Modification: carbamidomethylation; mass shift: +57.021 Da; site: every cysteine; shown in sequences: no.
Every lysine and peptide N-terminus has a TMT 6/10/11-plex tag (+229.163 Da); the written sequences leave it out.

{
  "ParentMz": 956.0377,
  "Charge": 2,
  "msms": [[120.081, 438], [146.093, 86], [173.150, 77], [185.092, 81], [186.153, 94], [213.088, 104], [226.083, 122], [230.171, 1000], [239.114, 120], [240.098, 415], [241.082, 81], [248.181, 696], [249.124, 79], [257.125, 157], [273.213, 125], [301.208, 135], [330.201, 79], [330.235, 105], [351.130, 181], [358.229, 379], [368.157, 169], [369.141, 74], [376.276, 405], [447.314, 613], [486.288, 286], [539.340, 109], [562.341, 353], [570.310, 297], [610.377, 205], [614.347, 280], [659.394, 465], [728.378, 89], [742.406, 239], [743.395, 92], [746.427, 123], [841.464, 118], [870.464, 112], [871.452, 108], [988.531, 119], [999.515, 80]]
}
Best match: AGPN(+0.98)GTLFVVDAYK
Probability correct: 99%
PTMs: deamidation on N4
Theoretical neutral mass: 1910.0555 Da
Precursor mass error: +2.8 ppm
Matched intensity: 40%
Protein match: Adipocyte plasma membrane-associated protein (Apmap, Q9D7N9)
Residues: 156-169
Stretches of unproven order: P3-N4, G5-T6, V9-D11
Identified fragments: 120.08 [immonium F], 230.17 [whole tag], 273.21 [a_1], 301.21 [b_1], 330.24 [a_2], 358.23 [b_2], 376.28 [y_1], 539.34 [y_2], 570.31 [b_4], 610.38 [y_3], 728.38 [b_6], 841.46 [b_7], 988.53 [b_8]

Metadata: Sample source (organism): Mus musculus. Recorded for this sample: strain: C57BL/6J; material: pancreatic islets.